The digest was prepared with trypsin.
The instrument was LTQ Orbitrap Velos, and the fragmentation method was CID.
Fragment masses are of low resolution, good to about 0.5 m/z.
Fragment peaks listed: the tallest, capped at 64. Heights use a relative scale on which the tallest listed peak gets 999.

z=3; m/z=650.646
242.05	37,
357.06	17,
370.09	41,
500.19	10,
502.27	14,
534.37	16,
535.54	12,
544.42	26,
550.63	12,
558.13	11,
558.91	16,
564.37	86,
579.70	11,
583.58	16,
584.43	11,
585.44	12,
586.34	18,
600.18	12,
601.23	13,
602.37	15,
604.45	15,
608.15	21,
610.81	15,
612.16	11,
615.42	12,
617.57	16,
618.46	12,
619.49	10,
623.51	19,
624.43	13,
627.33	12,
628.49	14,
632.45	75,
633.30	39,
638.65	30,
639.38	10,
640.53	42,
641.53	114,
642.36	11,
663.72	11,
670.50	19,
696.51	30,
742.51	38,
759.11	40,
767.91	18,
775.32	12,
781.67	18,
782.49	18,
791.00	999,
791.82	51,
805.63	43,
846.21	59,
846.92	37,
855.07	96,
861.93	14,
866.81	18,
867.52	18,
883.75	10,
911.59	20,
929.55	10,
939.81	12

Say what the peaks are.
[(242.05, "b3"), (370.09, "b4"), (564.37, "y15-18^3"), (608.15, "y16^3"), (640.53, "y11^2"), (742.51, "y13^2"), (791.00, "y14^2"), (855.07, "y15^2")]

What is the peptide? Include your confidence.
AGLQPGFLVNKDDM(ox)DDAK (confidence 98%)

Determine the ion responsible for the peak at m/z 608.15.
Identity of m/z 608.15: y16^3 - the last 16 residues (LQPGFLVNKDDMDDAK), charge 3+.

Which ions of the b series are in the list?
b3 and b4.

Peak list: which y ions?
y11, y13, y14, y15 and y16.